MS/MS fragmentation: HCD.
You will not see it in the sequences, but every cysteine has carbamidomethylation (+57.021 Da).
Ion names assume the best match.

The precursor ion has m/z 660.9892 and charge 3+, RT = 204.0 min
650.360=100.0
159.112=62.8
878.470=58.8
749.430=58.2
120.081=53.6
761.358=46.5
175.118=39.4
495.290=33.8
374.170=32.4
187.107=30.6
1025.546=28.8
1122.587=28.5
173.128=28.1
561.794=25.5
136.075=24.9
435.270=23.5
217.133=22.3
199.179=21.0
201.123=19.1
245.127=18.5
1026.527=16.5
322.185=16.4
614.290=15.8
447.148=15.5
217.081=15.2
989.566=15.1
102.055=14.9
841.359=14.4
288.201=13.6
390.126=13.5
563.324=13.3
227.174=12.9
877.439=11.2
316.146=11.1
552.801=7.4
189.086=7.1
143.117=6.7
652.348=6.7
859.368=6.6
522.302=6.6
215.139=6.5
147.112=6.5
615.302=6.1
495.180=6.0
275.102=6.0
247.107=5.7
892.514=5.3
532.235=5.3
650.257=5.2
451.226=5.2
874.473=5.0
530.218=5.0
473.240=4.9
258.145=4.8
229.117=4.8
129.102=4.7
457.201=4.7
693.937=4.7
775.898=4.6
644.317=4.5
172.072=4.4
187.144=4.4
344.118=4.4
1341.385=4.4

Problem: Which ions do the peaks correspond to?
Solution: y1+ = 175.118, y2+ = 288.201, y3+ = 435.270, y4+ = 563.324, y5+ = 650.360, y6+ = 749.430, y7+ = 878.470, y8+ = 1025.546, y9+ = 1122.587, y9++ = 561.794, b2+ = 187.107, b6+ = 530.218, b9+ = 859.368, y9-H2O++ = 552.801, b9-H2O+ = 841.359, a2+ = 159.112, internal GN = 172.072, internal DT-CO = 189.086, internal DI-CO = 201.123, internal DT = 217.081, internal PF-CO = 217.133, internal DI = 229.117, internal PF = 245.127, internal EVS = 316.146, internal GNGD = 344.118, internal PFE = 374.170, internal PFEV = 473.240, E immonium = 102.055, F immonium = 120.081

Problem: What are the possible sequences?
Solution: SVGNGDIDTPFEVSQFLR (90%)

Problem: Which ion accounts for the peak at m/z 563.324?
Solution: That peak, m/z 563.324, is y4+: the last 4 residues (QFLR), charge 1+.